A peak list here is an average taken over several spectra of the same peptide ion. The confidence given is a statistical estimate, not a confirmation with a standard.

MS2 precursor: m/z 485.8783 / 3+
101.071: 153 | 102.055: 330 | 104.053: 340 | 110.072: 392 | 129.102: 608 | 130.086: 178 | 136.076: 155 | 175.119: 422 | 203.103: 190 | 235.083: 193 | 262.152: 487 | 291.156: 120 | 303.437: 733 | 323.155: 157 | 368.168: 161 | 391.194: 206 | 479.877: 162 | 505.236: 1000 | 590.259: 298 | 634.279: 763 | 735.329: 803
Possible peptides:
  M[Oxidation]KQEGMTENESR, 85%
  MKQEGM[Oxidation]TENESR, 10%
The peaks do not settle the modification site.
Chemical formula: C55H94N18O24S2
Calculated monoisotopic mass: 1454.6130 Da
Bond coverage: 7 of 11
Annotation for the first candidate:
101.071: 153 Q immonium | 102.055: 330 E immonium | 104.053: 340 M immonium | 110.072: 392 ? | 129.102: 608 ? | 130.086: 178 ? | 136.076: 155 ? | 175.119: 422 y1 | 203.103: 190 ? | 235.083: 193 ? | 262.152: 487 y2 | 291.156: 120 ? | 303.437: 733 ? | 323.155: 157 ? | 368.168: 161 y6^2+ | 391.194: 206 y3 | 479.877: 162 p-18^3+ | 505.236: 1000 y4 | 590.259: 298 b5 | 634.279: 763 y5 | 735.329: 803 y6

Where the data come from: Organism: Escherichia coli. Ion dissociation was performed by HCD.